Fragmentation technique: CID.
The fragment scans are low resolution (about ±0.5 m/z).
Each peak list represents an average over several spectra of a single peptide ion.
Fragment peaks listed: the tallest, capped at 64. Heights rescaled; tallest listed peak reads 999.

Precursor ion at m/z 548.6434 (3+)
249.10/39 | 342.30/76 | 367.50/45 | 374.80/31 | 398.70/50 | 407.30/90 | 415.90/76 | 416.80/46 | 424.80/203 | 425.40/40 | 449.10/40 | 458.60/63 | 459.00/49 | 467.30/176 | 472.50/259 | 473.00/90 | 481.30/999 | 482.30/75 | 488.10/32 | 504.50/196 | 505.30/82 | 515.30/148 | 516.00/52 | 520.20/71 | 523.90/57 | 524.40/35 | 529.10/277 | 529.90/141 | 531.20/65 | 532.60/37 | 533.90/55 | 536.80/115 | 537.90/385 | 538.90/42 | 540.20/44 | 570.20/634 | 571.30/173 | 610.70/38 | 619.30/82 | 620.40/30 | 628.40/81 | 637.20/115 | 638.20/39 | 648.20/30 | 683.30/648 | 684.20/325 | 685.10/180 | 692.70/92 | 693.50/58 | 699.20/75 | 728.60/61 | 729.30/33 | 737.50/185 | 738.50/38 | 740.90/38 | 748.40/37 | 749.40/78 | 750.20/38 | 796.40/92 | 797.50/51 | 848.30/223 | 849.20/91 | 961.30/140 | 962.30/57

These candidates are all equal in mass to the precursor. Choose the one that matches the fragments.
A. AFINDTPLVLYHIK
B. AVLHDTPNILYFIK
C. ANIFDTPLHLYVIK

Result: B, AVLHDTPNILYFIK.

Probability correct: 0.99
Fragment ions:
mz,ion
407.30,y3
570.20,y4
683.30,y5
796.40,y6
504.50,y8^2
737.50,y12^2
637.20,b6
848.30,b8
424.80,b8^2
961.30,b9
481.30,b9^2
537.90,b10^2
692.70,b12^2
749.40,b13^2
619.30,b11^2 or b6-H2O
571.30,y4 isotope
638.20,b6 isotope
684.20,y5 isotope
797.50,y6 isotope
849.20,b8 isotope
962.30,b9 isotope